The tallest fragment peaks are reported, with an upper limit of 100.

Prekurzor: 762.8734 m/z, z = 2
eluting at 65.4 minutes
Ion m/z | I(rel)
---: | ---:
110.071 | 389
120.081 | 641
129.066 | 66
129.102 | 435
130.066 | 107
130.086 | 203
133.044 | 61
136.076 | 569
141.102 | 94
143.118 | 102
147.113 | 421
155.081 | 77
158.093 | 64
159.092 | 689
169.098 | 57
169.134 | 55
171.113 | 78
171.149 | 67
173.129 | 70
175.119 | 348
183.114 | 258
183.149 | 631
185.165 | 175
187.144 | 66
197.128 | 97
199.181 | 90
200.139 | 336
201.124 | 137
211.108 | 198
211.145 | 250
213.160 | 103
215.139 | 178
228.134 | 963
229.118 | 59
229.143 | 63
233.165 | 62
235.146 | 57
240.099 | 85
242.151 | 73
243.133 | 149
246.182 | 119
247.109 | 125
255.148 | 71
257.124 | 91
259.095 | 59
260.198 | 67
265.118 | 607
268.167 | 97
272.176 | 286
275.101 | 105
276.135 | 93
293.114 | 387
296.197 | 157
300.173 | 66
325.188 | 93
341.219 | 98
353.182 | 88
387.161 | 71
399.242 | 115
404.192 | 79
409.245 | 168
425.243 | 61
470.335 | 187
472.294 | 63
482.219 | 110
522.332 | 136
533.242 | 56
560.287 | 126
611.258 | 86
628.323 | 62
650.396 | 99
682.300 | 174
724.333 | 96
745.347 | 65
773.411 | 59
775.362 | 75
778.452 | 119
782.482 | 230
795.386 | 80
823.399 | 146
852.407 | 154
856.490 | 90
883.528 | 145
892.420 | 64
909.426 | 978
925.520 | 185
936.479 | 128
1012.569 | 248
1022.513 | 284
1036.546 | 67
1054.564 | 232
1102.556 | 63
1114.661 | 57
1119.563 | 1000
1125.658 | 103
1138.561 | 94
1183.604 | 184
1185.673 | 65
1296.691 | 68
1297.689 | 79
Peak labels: 175.119 y1 +R; 482.219 y3 +FC(cam); 611.258 y4 +E; 682.300 y5 +A; 795.386 y6 +L; 852.407 y7 +G; 909.426 y8 +G; 1022.513 y9 +I; 1119.563 y10 +P; 560.287 y10(2+); 293.114 b2 +EY; 158.093 y1-NH3; 275.101 b2-H2O; 265.118 a2; 242.151 internal GLA; 268.167 internal PIG; 325.188 internal PIGG; 120.081 imm(F); 133.044 imm(C(cam)); 136.076 imm(Y)
Proposed sequence: EYLPIGGLAEFC(cam)R (prob. 90%)
PTMs: carbamidomethylation on C12
Calculated monoisotopic mass: 1523.7443 Da
Mass error: -7.9 ppm
Intensity explained: 34%
Backbone bonds with an ion: 10 of 12
Neutral mass: 1523.732 Da
Order not shown by the fragments: E1-Y2, F11-C12
Further peaks fit a co-eluting peptide: LNLEEFQQLYVK [z=2] - 147.113 y1; 228.134 b2; 246.182 y2; 341.219 b3; 409.245 y3; 522.332 y4; 778.452 y6; 925.520 y7; 1054.564 y8; 1183.604 y9; 1296.691 y10

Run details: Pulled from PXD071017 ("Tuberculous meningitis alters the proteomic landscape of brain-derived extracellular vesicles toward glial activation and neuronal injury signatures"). Species: Oryctolagus cuniculus. Conditions of this sample: material: brain-derived extracellular vesicles. Proteolysis was carried out with trypsin. MS used: Orbitrap Exploris 240.